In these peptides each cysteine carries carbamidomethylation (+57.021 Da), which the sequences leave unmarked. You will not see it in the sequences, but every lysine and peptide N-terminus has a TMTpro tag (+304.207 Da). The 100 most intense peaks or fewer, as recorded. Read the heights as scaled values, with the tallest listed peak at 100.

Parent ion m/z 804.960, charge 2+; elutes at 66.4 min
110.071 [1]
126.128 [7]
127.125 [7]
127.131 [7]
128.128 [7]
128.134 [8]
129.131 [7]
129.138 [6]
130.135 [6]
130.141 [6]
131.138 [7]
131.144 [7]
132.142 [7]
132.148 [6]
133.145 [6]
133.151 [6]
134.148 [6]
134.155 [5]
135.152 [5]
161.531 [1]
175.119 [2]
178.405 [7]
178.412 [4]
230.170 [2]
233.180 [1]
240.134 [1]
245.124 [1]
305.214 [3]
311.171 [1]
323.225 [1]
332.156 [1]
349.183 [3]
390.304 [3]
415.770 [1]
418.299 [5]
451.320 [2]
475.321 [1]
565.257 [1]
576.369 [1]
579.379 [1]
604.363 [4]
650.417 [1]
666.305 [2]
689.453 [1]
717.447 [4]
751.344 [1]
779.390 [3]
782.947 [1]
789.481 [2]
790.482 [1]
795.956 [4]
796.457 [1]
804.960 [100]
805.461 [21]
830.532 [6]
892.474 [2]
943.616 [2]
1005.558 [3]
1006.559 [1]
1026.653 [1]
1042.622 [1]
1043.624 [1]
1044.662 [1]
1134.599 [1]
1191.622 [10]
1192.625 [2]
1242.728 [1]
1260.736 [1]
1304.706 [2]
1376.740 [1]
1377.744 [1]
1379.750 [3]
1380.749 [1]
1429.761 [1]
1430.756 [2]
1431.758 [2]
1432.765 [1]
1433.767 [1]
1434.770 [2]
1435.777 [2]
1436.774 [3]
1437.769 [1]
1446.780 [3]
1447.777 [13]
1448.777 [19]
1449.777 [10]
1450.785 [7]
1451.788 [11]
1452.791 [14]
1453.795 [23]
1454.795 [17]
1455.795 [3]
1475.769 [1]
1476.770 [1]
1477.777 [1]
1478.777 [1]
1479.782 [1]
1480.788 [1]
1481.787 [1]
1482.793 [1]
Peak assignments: 175.119 -> y1 +R; 349.183 -> y3 +SS; 565.257 -> y5 +SE; 666.305 -> y6 +T; 779.390 -> y7 +L; 892.474 -> y8 +I; 1005.558 -> y9 +L; 1134.599 -> y10 +E; 1191.622 -> y11 +G; 418.299 -> b1 +L; 475.321 -> b2 +G; 604.363 -> b3 +E; 717.447 -> b4 +L; 830.532 -> b5 +I; 943.616 -> b6 +L; 1044.662 -> b7 +T; 1260.736 -> b9 +SE; 245.124 -> y2-NH3; 332.156 -> y3-NH3; 1026.653 -> b7-H2O; 1242.728 -> b9-H2O; 390.304 -> a1; 576.369 -> a3; 689.453 -> a4; 795.956 -> precursor-H2O(2+); 804.960 -> precursor(2+); 305.214 -> cleaved tag; 126.128 -> tag reporter; 127.125 -> tag reporter; 127.131 -> tag reporter; 128.128 -> tag reporter; 128.134 -> tag reporter; 129.131 -> tag reporter; 129.138 -> tag reporter; 130.135 -> tag reporter; 130.141 -> tag reporter; 131.138 -> tag reporter; 131.144 -> tag reporter; 132.142 -> tag reporter; 132.148 -> tag reporter; 133.145 -> tag reporter; 133.151 -> tag reporter; 134.148 -> tag reporter; 134.155 -> tag reporter; 135.152 -> tag reporter; 796.457 -> precursor-H2O(2+) 13C; 805.461 -> precursor(2+) 13C; 1006.559 -> y9 13C; 1192.625 -> y11 13C
Peptide: LGELILTSESSR (prob. 0.99)
Elemental formula: C63[13C]7H122N16[15N]2O24
Theoretical neutral mass: 1607.9055 Da
Cleavages seen: 9 of 11
Taxon: Homo sapiens
Stretches of unproven order: S8-E9

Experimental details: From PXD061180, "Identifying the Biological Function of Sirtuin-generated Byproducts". Sample from Homo sapiens. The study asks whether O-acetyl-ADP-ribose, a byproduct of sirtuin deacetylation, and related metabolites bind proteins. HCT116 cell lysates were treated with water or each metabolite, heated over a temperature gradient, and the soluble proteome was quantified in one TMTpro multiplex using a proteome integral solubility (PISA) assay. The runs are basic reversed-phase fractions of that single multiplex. Experimental condition: strain: HCT116; material: cell lysate; extract: soluble fraction after 48-58 °C heat gradient; multiplexed treatments: water control, O-acetyl-ADP-ribose, ADP-ribose, nicotinamide, NAD, AMP (1 mM each). Digest: trypsin. Spectra were acquired by HCD fragmentation; the instrument was Orbitrap Fusion Lumos.